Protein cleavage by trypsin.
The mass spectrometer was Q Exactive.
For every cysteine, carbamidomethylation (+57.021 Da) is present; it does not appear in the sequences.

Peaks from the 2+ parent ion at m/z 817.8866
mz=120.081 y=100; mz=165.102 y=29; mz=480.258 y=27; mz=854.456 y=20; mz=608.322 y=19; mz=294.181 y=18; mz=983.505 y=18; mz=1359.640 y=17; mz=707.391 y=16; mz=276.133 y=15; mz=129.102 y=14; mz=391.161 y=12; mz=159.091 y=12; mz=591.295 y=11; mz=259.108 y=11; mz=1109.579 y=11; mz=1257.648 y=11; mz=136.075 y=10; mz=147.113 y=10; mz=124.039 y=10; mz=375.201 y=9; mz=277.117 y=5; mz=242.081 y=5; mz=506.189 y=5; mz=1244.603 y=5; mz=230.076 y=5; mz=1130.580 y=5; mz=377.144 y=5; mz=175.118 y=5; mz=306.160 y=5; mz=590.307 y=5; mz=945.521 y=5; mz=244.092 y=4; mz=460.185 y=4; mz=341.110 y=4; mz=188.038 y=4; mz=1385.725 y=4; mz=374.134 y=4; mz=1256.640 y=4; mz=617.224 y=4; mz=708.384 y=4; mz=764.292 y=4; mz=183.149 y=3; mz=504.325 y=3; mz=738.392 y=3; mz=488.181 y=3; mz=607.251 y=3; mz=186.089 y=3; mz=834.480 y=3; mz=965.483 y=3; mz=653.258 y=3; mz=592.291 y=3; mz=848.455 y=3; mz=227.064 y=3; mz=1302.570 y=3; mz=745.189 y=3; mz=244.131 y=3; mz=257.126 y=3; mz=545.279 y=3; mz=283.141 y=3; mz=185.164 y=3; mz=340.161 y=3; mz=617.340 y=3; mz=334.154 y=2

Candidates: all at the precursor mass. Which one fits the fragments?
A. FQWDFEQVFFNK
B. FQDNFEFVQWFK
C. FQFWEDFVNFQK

The peptide is FQDNFEFVQWFK (B). b and y ions matched: 3 for A, 12 for B and 3 for C.

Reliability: 99%
Identified fragments: 120.081 -> imm. F; 480.258 -> y3; 854.456 -> y6; 608.322 -> y4; 294.181 -> y2; 983.505 -> y7; 1359.640 -> y10; 707.391 -> y5; 276.133 -> b2; 129.102 -> y1-H2O; 391.161 -> b3; 159.091 -> imm. W; 591.295 -> y4-NH3; 259.108 -> b2-NH3; 147.113 -> y1; 375.201 -> internal-FVQ; 277.117 -> internal-FE; 506.189 -> internal-DNFE; 1244.603 -> y9; 230.076 -> internal-DN; 1130.580 -> y8; 377.144 -> internal-DNF; 306.160 -> internal-WF-CO; 590.307 -> y4-H2O; 244.092 -> internal-QD; 374.134 -> b3-NH3; 764.292 -> b6-NH3; 488.181 -> b4-NH3; 965.483 -> y7-H2O; 334.154 -> internal-WF